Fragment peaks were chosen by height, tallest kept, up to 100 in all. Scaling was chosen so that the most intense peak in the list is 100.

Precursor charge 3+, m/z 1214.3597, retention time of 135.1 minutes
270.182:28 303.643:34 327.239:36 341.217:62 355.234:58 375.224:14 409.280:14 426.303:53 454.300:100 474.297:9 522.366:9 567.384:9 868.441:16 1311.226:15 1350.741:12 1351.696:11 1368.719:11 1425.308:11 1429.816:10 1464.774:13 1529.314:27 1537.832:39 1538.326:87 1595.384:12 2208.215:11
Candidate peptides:
1. AIGLVIPELNGKLDGAAQ(+0.98)RVPVPTGSVTELVAVLDK [outside chance, 30%]
2. AIGLVIPELN(+0.98)GKLDGAAQRVPVPTGSVTELVAVLDK [outside chance, 15%]
Observed mass: 3640.057 Da
Ion assignments, assuming the first: 375.224 y3, 474.297 y4, 2208.215 y22, 1311.226 y26^2, 1537.832 y30^2, 355.234 b4, 454.300 b5, 567.384 b6, 1529.314 y30-NH3^2, 327.239 a4, 426.303 a5, 270.182 internal-GLV, 1538.326 y30^2 isotope

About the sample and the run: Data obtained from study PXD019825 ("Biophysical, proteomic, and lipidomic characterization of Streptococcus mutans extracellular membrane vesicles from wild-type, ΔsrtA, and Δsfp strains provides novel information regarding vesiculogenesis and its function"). Derived from Streptococcus mutans serotype C. Sample conditions: material: cytoplasmic membrane; medium: Terleckyj defined medium; genotype: sfp deletion. Digestion of the proteins employed trypsin. The experiment used Q Exactive HF as its mass spectrometer.